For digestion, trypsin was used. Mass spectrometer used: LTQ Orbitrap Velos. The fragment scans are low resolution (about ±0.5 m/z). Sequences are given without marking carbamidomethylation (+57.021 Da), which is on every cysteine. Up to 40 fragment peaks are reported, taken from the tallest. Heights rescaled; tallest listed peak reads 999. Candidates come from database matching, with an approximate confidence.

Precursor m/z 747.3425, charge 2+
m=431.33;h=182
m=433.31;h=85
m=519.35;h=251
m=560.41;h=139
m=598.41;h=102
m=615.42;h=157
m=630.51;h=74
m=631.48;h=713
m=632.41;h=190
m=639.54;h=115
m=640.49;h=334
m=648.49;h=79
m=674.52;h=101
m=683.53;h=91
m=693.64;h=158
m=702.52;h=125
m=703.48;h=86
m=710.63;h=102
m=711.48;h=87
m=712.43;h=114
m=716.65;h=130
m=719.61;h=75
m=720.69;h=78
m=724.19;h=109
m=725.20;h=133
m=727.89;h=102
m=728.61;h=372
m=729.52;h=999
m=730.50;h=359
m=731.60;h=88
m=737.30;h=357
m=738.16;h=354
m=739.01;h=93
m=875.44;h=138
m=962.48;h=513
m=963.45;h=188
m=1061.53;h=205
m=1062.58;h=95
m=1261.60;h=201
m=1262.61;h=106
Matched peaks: y3 (431.33), y4 (560.41), y5 (631.48), y7 (875.44), y8 (962.48), y9 (1061.53), y10^2 (640.49), b3 (433.31), y10-18 (1261.60), y5 iso1 (632.41), y8 iso1 (963.45), y9 iso1 (1062.58)
Proposed sequence: TLW[Dioxidation]VSEDAEQQR, 90%
Modifications: dioxidation on W3
Formula: C62H96N18O25
Calculated mass: 1492.6794 Da
Explained intensity: 37%
Backbone bonds with an ion: 7 of 11
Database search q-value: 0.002
Neutral mass: 1492.670 Da
Order not fixed by the main ion series: T1-L2, E6-D7, Q10-R12